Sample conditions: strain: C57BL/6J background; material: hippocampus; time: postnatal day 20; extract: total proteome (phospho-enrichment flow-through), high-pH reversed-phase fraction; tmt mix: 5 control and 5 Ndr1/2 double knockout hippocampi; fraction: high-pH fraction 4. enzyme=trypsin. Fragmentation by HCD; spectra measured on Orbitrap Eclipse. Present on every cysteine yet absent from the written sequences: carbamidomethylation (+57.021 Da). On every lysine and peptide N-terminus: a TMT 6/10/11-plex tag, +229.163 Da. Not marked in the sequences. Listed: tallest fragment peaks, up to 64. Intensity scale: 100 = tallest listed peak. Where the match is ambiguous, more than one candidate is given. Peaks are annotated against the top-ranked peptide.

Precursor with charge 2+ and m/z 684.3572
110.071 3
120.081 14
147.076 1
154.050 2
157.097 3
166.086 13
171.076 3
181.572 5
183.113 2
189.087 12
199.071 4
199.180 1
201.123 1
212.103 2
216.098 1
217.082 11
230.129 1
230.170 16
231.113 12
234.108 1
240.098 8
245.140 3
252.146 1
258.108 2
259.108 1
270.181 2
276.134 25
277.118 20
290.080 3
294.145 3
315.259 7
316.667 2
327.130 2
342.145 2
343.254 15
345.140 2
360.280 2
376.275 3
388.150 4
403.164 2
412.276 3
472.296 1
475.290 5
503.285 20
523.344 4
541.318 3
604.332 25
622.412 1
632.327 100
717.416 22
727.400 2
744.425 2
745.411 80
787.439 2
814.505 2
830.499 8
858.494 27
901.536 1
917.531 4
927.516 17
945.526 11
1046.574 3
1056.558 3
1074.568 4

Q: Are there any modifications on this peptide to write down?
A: No, there is none to report.

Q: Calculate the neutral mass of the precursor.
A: Applying (m/z − 1.00728) × 2 yields 1366.700 Da.

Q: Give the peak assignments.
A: 120.081 is F immonium, 166.086 is y1+, 183.113 is int. LS-H2O, 189.087 is int. SE-CO, 199.071 is int. SE-H2O, 201.123 is int. LS, 217.082 is int. SE, 230.170 is cleaved tag, 240.098 is int. EQ-H2O, 258.108 is int. EQ, 276.134 is y2-H2O+, 277.118 is y2-NH3+, 290.080 is int. CE, 294.145 is y2+, 315.259 is a1+, 327.130 is int. SEQ-H2O, 343.254 is b1+, 345.140 is int. SEQ, 403.164 is int. CEL, 475.290 is a2+, 503.285 is b2+, 604.332 is a3+, 632.327 is b3+, 717.416 is a4+, 727.400 is b4-H2O+, 745.411 is b4+, 830.499 is a5+, 858.494 is b5+, 917.531 is a6+, 927.516 is b6-H2O+, 945.526 is b6+, 1046.574 is a7+, 1056.558 is b7-H2O+, 1074.568 is b7+

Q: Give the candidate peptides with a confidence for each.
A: LCELLSEQF
Reliability: secure

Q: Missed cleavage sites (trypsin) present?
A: No site was missed.

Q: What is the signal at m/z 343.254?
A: That's b1+ at m/z 343.254, in other words the first residue (L), charge 1+.

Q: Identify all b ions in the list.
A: b1, b2, b3, b4, b5, b6 and b7.